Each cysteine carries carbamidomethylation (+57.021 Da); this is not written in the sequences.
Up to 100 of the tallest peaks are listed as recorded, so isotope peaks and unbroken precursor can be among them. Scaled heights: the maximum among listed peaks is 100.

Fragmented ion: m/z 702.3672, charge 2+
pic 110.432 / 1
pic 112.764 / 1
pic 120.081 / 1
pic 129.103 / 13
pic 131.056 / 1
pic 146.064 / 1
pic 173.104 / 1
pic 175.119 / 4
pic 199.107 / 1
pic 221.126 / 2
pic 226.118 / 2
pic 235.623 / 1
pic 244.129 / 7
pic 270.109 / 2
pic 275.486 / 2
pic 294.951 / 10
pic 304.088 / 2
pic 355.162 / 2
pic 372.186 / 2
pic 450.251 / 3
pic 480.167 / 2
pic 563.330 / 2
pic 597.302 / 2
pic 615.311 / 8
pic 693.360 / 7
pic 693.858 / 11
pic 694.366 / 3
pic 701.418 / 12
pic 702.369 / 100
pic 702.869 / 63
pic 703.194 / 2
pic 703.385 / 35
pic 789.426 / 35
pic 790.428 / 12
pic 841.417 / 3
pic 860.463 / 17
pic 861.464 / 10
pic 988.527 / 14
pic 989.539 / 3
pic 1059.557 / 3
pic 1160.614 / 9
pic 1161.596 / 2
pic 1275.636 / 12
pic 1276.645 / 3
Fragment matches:
* 120.08 = imm. F
* 175.12 = y1
* 226.12 = b2-H2O
* 244.13 = b2
* 372.19 = internal TAQA
* 450.25 = y3
* 563.33 = y4
* 597.30 = b6-H2O
* 615.31 = b6
* 693.36 = prec-H2O++
* 693.86 = prec-NH3++
* 694.37 = prec-NH3++ 13C
* 702.37 = prec++
* 702.87 = prec++ 13C
* 789.43 = y6
* 790.43 = y6 13C
* 841.42 = b8
* 860.46 = y7
* 861.46 = y7 13C
* 988.53 = y8
* 989.54 = y8 13C
* 1059.56 = y9
* 1160.61 = y10
* 1275.64 = y11
* 1276.65 = y11 13C
Top hit: KDTAQAPEIFQR, probability 99%
Mods: none
Elemental formula: C61H98N18O20
Error: -0.4 ppm
Matched intensity: 78%
Precursor neutral mass: 1402.720 Da

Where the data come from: The sample comes from Homo sapiens. Fragmentation method: HCD.